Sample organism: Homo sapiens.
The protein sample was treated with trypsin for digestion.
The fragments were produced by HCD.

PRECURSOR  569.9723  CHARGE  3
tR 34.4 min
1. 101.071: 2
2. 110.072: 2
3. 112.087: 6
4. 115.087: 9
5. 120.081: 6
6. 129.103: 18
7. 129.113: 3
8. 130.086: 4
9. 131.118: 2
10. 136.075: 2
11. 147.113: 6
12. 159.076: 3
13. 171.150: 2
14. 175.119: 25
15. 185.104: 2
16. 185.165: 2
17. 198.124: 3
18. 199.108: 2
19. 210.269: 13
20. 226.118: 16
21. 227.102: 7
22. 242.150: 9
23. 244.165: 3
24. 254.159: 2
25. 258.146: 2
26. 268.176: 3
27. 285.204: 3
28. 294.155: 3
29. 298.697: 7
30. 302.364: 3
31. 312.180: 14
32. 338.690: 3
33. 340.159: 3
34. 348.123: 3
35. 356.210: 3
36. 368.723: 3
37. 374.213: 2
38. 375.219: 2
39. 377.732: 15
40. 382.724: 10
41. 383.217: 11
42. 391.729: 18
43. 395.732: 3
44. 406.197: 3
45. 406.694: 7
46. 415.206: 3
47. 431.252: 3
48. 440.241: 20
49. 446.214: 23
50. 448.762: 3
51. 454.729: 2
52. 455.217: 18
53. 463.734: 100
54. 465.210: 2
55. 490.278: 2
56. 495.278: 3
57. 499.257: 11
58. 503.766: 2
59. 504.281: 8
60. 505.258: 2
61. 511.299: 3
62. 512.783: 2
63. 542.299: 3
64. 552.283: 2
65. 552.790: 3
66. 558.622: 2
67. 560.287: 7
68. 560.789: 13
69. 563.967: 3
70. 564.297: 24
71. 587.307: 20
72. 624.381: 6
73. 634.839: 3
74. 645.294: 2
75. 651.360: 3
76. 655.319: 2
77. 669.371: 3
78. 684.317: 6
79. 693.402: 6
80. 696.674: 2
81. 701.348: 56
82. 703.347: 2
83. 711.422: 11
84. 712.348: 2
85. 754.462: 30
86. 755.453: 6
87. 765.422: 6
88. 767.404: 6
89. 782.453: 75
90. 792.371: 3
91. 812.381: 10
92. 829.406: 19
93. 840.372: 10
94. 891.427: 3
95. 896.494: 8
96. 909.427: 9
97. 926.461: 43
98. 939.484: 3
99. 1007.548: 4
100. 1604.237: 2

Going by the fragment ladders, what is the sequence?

For the precursor at m/z 569.9723 in charge state 3+, the neutral mass is 1706.895 Da.

y fragments, read from the C-terminus, starting with one water and one proton (19.018):
y1 175.119: +156.101 = R
y2 312.180: +137.061 = H
y3 440.241: +128.061 = Q
y4 587.307: +147.066 = F
y5 701.348: +114.041 = N
y6 829.406: +128.058 = Q
y7 926.461: +97.055 = P
From the last y ion to the intact peptide (MH+): 781.44 = residues not identified by this step

b ions in order from the N-terminus, measured from a proton (1.007):
b2 285.204: +284.197 = a gap that fits K + R (order open)
b4 511.299: +226.095 = a gap that fits E + P (order open)
b5 624.381: +113.082 = L/I
b6 711.422: +87.041 = S
b7 782.453: +71.031 = A
b9 1007.548: +225.095 = a gap that fits P + Q (order open)

Partial sequence: [284.197][226.095]LSAPQNFQHR. I and L are not distinguished.

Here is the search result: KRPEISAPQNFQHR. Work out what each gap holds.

The gap of 284.197 is KR, calculated 284.196.
The gap of 226.095 is PE, calculated 226.095.
Total: 1706.896 Da calculated, 1706.895 Da from the precursor.

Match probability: 99%
Peak labels:
* 175.119 = y1
* 312.180 = y2
* 440.241 = y3
* 587.307 = y4
* 294.155 = y4^2
* 701.348 = y5
* 829.406 = y6
* 415.206 = y6^2
* 926.461 = y7
* 463.734 = y7^2
* 499.257 = y8^2
* 712.348 = y12^2
* 285.204 = b2
* 511.299 = b4
* 624.381 = b5
* 711.422 = b6
* 356.210 = b6^2
* 782.453 = b7
* 391.729 = b7^2
* 1007.548 = b9
* 504.281 = b9^2
* 634.839 = b11^2
* 767.404 = b13^2
* 684.317 = y5-17
* 812.381 = y6-17
* 406.694 = y6-17^2
* 909.427 = y7-17
* 455.217 = y7-17^2
* 655.319 = y11-17^2
* 703.347 = y12-18^2
* 268.176 = b2-17
* 693.402 = b6-18
* 765.422 = b7-17
* 382.724 = b7-18^2
* 383.217 = b7-17^2
* 431.252 = b8-18^2
* 495.278 = b9-18^2
* 552.790 = b10-17^2
* 754.462 = a7
* 563.967 = parent-18^3
* 564.297 = parent-17^3
* 159.076 = int SA
* 198.124 = int PQ-28
* 199.108 = int PE-28
* 226.118 = int PQ
* 227.102 = int PE
* 254.159 = int RP
* 340.159 = int PQN
* 101.071 = imm Q
* 110.072 = imm H
* 112.087 = imm R-17
* 120.081 = imm F
* 129.113 = imm R